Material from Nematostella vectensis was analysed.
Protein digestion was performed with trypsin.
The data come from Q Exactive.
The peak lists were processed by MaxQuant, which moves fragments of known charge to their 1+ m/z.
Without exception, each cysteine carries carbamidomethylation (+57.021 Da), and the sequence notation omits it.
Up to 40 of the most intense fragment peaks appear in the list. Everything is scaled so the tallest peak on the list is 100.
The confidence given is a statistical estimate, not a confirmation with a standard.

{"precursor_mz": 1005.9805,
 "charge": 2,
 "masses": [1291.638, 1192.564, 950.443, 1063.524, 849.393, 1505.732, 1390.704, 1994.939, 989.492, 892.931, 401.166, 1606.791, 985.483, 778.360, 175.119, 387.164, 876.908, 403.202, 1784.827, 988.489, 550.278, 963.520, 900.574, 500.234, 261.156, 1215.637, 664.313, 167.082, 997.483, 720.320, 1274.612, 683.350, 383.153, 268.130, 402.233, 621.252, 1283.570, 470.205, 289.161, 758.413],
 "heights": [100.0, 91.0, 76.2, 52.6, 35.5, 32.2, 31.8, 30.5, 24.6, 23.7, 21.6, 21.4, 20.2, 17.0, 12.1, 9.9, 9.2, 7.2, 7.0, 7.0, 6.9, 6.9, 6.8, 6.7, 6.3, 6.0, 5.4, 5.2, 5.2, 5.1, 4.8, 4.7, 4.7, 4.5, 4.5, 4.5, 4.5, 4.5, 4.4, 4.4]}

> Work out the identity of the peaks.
{"175.119": "y1 +R", "289.161": "y2 +N", "403.202": "y3 +N", "550.278": "y4 +F", "664.313": "y5 +N", "778.360": "y6 +N", "849.393": "y7 +A", "950.443": "y8 +T", "1063.524": "y9 +L", "1192.564": "y10 +E", "1291.638": "y11 +V", "1390.704": "y12 +V", "1505.732": "y13 +D", "1606.791": "y14 +T", "621.252": "b6", "720.320": "b7 +V", "1274.612": "y11-NH3", "387.164": "b4-H2O", "401.166": "internal-PSTD", "500.234": "internal-PSTDV"}

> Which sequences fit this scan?
YGPSTDVVELTANNFNNR [99%]

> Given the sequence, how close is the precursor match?
Using the theoretical m/z of 1005.9794, one obtains an error of +1.1 ppm.

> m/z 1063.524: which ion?
The ion y9 gives the peak at m/z 1063.524; it corresponds to the last 9 residues (LTANNFNNR), charge 1+.

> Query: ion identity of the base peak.
The m/z 1291.638 peak is y11, meaning the last 11 residues (VELTANNFNNR), charge 1+.